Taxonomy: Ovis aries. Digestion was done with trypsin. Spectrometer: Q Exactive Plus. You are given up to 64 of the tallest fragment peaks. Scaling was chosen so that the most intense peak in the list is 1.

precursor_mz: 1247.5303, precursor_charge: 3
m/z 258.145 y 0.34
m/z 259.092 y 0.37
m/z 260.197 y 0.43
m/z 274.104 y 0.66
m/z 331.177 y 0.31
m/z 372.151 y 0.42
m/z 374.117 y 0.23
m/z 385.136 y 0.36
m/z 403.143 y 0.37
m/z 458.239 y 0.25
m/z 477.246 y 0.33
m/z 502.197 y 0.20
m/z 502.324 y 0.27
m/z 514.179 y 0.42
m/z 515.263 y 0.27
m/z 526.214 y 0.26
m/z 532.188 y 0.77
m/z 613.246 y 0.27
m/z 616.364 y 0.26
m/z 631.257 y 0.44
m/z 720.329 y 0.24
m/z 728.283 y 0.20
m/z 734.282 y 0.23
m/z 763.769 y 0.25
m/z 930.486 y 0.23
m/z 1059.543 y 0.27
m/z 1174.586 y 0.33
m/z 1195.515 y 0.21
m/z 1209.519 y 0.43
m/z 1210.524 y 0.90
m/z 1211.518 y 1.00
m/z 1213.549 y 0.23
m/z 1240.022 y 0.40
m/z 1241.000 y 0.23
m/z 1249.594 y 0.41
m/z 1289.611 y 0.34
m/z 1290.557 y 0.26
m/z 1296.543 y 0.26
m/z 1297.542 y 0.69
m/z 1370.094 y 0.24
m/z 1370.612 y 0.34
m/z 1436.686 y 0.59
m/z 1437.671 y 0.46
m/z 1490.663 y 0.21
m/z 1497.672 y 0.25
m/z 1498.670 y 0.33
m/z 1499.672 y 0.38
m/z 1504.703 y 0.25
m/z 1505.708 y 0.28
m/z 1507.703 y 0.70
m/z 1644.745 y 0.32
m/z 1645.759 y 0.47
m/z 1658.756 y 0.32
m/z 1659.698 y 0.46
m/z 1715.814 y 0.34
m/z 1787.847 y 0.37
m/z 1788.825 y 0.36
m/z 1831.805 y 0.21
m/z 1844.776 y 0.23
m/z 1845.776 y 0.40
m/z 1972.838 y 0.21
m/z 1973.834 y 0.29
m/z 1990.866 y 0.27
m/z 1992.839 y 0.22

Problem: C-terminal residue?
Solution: K = lysine.

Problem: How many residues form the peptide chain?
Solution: Its length is 31 residues.

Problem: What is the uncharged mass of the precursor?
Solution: The expression (m/z − 1.00728) × 3 evaluates to 3739.569 Da.

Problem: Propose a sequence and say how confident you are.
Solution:
1. TGDEEVNQEFINMNEC[Carbamidomethyl]DAHAFDDEWQNEILK: high

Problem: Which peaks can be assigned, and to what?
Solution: y2 at 260.20 | y4 at 502.32 | y5 at 616.36 | y7 at 930.49 | y8 at 1059.54 | y9 at 1174.59 | y10 at 1289.61 | y11 at 1436.69 | y12 at 1507.70 | y13 at 1644.75 | y14 at 1715.81 | y16 at 1990.87 | y20^2 at 1240.02 | y21^2 at 1296.54 | y22^2 at 1370.09 | y24^2 at 1498.67 | b3 at 274.10 | b4 at 403.14 | b5 at 532.19 | b6 at 631.26 | y12-NH3 at 1490.66 | y16-H2O at 1972.84 | y16-NH3 at 1973.83 | b4-H2O at 385.14 | b5-H2O at 514.18 | b6-H2O at 613.25 | b7-NH3 at 728.28 | internal-EE at 259.09 | internal-NQE at 372.15 | internal-DEE at 374.12 | y13 13C at 1645.76

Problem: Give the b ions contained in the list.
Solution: b3, b4, b5 and b6.

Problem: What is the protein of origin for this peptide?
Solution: Myeloid leukemia factor 1 (MLF1, A0AC11AKS6), residues 189 to 219.

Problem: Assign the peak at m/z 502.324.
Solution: m/z 502.324, ion y4, the last 4 residues (EILK), charge 1+.